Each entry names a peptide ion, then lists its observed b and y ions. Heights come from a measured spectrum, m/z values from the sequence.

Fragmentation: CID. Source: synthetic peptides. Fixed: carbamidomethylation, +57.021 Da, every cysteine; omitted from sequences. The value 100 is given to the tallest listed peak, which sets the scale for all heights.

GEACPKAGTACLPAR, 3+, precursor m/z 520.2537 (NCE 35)
<peaks>
mz 172.108 abund 1 = y3++
mz 175.119 abund 2 = y1+
mz 187.071 abund 9 = b2+
mz 228.650 abund 2 = y4++
mz 246.156 abund 2 = y2+
mz 258.108 abund 7 = b3+
mz 308.665 abund 12 = y5++
mz 322.147 abund 1 = b6++
mz 343.209 abund 47 = y3+
mz 344.184 abund 14 = y6++
mz 357.666 abund 1 = b7++
mz 386.176 abund 3 = b8++
mz 394.708 abund 3 = y7++
mz 418.139 abund 27 = b4+
mz 423.219 abund 3 = y8++
mz 436.700 abund 6 = b9++
mz 456.293 abund 30 = y4+
mz 458.737 abund 40 = y9++
mz 472.219 abund 33 = b10++
mz 515.192 abund 1 = b5+
mz 552.234 abund 14 = b11++
mz 571.311 abund 100 = y11++
mz 608.776 abund 19 = b12++
mz 616.324 abund 41 = y5+
mz 643.287 abund 4 = b6+
mz 651.326 abund 33 = y12++
mz 657.302 abund 1 = b13++
mz 686.845 abund 85 = y13++
mz 687.361 abund 85 = y6+
mz 692.821 abund 3 = b14++
mz 714.324 abund 4 = b7+
mz 751.366 abund 1 = y14++
mz 771.345 abund 2 = b8+
mz 788.408 abund 1 = y7+
mz 845.430 abund 1 = y8+
mz 872.393 abund 5 = b9+
mz 916.467 abund 1 = y9+
mz 943.430 abund 6 = b10+
mz 1044.562 abund 1 = y10+
mz 1103.461 abund 1 = b11+
mz 1141.615 abund 1 = y11+
mz 1216.545 abund 1 = b12+
</peaks>

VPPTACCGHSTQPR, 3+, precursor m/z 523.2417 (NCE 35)
<peaks>
mz 175.119 abund 1 = y1+
mz 197.128 abund 5 = b2+
mz 251.143 abund 1 = y4++
mz 272.172 abund 1 = y2+
mz 294.181 abund 1 = b3+
mz 363.188 abund 1 = y6++
mz 391.699 abund 1 = y7++
mz 395.229 abund 1 = b4+
mz 400.230 abund 1 = y3+
mz 466.266 abund 1 = b5+
mz 471.714 abund 1 = y8++
mz 490.707 abund 62 = b9++
mz 501.278 abund 1 = y4+
mz 534.224 abund 1 = b10++
mz 551.729 abund 1 = y9++
mz 587.248 abund 1 = y10++
mz 588.310 abund 1 = y5+
mz 626.297 abund 1 = b6+
mz 637.772 abund 2 = y11++
mz 648.777 abund 1 = b12++
mz 686.298 abund 100 = y12++
mz 734.825 abund 3 = y13++
mz 782.390 abund 1 = y7+
mz 786.327 abund 1 = b7+
mz 843.349 abund 1 = b8+
mz 942.421 abund 1 = y8+
mz 1102.452 abund 1 = y9+
</peaks>

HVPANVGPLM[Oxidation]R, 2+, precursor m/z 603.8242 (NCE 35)
<peaks>
mz 175.119 abund 1 = y1+
mz 237.135 abund 30 = b2+
mz 260.137 abund 4 = b5++
mz 295.160 abund 1 = y5++
mz 322.154 abund 2 = y2+
mz 334.187 abund 1 = b3+
mz 338.182 abund 1 = b7++
mz 405.224 abund 1 = b4+
mz 435.238 abund 1 = y3+
mz 437.234 abund 1 = y8++
mz 485.761 abund 10 = y9++
mz 519.267 abund 2 = b5+
mz 532.291 abund 2 = y4+
mz 535.295 abund 5 = y10++
mz 589.313 abund 4 = y5+
mz 618.336 abund 1 = b6+
mz 675.357 abund 1 = b7+
mz 688.381 abund 1 = y6+
mz 772.410 abund 1 = b8+
mz 802.424 abund 1 = y7+
mz 873.461 abund 1 = y8+
mz 885.494 abund 6 = b9+
mz 970.514 abund 100 = y9+
mz 1032.530 abund 1 = b10+
mz 1069.582 abund 1 = y10+
</peaks>

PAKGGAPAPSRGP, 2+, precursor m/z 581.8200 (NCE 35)
<peaks>
mz 173.092 abund 2 = y2+
mz 290.166 abund 2 = b7++
mz 292.661 abund 2 = y6++
mz 297.192 abund 13 = b3+
mz 325.685 abund 3 = b8++
mz 329.193 abund 5 = y3+
mz 341.188 abund 1 = y7++
mz 354.214 abund 12 = b4+
mz 411.235 abund 10 = b5+
mz 416.225 abund 6 = y4+
mz 433.728 abund 3 = y10++
mz 482.272 abund 61 = b6+
mz 495.778 abund 14 = b11++
mz 497.775 abund 61 = y11++
mz 513.278 abund 13 = y5+
mz 524.288 abund 34 = b12++
mz 533.294 abund 51 = y12++
mz 650.362 abund 5 = b8+
mz 681.368 abund 100 = y7+
mz 747.415 abund 1 = b9+
mz 752.405 abund 14 = y8+
mz 809.426 abund 14 = y9+
mz 834.447 abund 2 = b10+
mz 866.448 abund 52 = y10+
mz 990.548 abund 4 = b11+
mz 994.543 abund 1 = y11+
</peaks>